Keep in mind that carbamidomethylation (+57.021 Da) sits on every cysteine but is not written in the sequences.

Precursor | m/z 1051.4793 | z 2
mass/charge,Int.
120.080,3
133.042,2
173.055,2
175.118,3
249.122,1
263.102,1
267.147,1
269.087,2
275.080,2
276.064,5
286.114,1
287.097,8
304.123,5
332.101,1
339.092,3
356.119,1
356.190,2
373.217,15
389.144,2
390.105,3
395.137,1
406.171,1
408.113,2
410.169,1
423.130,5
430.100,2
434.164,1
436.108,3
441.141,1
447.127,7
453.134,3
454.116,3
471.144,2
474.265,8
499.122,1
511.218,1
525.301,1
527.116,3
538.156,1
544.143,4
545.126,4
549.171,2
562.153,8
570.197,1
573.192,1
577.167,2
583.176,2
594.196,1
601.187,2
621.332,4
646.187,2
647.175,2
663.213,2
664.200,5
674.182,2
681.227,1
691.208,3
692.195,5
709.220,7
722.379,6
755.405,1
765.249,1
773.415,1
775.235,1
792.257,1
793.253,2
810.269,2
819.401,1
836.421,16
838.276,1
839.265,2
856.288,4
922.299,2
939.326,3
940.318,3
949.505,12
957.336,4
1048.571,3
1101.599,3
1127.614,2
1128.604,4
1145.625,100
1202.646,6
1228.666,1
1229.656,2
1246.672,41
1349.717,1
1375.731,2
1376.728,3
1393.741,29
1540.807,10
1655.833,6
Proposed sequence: DGNCDFFTPVINTFTPTR 90%
Modifications: only the fixed ones
Formula: C93H136N24O30S
Calculated mass: 2100.9575 Da
Precursor error: -6.4 ppm
Share of listed intensity explained: 82%
Backbone bonds with an ion: 15 of 17
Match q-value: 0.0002
Protein: Metalloendopeptidase (LOC116303691, A0A6P8IRY5)
Location: 548-565
Measured neutral mass: 2100.944 Da
Labelled peaks:
175.12  y1
373.22  y3
474.27  y4
621.33  y5
722.38  y6
836.42  y7
949.51  y8
1048.57  y9
1145.63  y10
1246.67  y11
1393.74  y12
1540.81  y13
1655.83  y14
173.06  b2
287.10  b3
447.13  b4
562.15  b5
709.22  b6
856.29  b7
957.34  b8
356.19  y3-17
819.40  y7-17
1127.61  y10-18
1128.60  y10-17
1228.67  y11-18
1229.66  y11-17
1375.73  y12-18
269.09  b3-18
430.10  b4-17
544.14  b5-18
545.13  b5-17
691.21  b6-18
692.20  b6-17
838.28  b7-18
839.27  b7-17
939.33  b8-18
940.32  b8-17
681.23  a6
249.12  int FT
263.10  int DF
275.08  int NC
276.06  int CD
332.10  int GNC
390.11  int NCD
410.17  int DFF
423.13  int CDF
511.22  int DFFT
525.30  int PVINT
570.20  int CDFF
120.08  F immonium
133.04  C(cam) immonium
1376.73  y12-18 isotope

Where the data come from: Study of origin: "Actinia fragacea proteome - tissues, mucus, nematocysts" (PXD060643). Material from Actinia fragacea was analysed. Recorded for this sample: extract: SDT buffer protein extract, trypsin digest. Peptides were produced with trypsin as the protease. Mass spectrometer: Q Exactive HF.